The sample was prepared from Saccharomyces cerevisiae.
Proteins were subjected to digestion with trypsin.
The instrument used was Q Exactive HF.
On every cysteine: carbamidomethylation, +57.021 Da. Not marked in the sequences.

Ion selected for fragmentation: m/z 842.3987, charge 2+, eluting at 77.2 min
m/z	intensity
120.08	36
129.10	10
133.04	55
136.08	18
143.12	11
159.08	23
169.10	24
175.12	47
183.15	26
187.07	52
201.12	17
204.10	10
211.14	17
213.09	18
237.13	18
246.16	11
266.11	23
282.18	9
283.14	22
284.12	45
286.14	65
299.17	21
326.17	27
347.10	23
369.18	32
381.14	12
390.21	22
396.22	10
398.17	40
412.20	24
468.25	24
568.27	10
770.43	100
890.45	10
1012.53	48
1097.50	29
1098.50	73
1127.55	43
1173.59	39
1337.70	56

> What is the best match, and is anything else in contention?
- DACPLDNQPWQLAR, 99%

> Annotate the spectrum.
Imm-C(cam) = 133.04 | a2+ = 159.08 | y1+ = 175.12 | b2+ = 187.07 | y2+ = 246.16 | int PLD = 326.17 | b3+ = 347.10 | int QPW = 412.20 | int PLDNQ = 568.27 | y6+ = 770.43 | y8+ = 1012.53 | y9+ = 1127.55 | y11+ = 1337.70